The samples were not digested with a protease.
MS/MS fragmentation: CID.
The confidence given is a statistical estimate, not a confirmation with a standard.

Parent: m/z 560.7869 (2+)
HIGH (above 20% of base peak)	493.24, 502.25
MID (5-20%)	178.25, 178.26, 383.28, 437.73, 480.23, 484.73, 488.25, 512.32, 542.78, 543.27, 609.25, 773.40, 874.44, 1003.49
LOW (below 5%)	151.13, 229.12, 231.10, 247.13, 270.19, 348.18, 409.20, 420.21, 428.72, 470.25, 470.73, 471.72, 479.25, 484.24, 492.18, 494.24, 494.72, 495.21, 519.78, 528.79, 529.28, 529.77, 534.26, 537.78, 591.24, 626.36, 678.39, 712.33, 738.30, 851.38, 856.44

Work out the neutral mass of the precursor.
Computed: 1119.559 Da. Method: (m/z − 1.00728) × 2.

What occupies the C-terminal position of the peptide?
The residue is valine (V).

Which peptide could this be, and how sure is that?
RLLENM[Oxidation]TEV
Confidence: very high

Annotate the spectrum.
247.13 -> y2; 348.18 -> y3; 495.21 -> y4; 609.25 -> y5; 738.30 -> y6; 851.38 -> y7; 270.19 -> b2; 383.28 -> b3; 512.32 -> b4; 626.36 -> b5; 773.40 -> b6; 874.44 -> b7; 437.73 -> b7++; 1003.49 -> b8; 502.25 -> b8++; 229.12 -> y2-H2O; 591.24 -> y5-H2O; 856.44 -> b7-H2O; 428.72 -> b7-H2O++; 493.24 -> b8-H2O++; 528.79 -> precursor-CH4SO++; 231.10 -> int(TE); 492.18 -> int(ENM[Oxidation]T)

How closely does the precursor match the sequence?
Theoretical m/z = 560.7870, thus error = -0.1 ppm.

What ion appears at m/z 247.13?
At m/z 247.13: y2, corresponding to the last 2 residues (EV), charge 1+.

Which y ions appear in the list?
y2, y3, y4, y5, y6 and y7.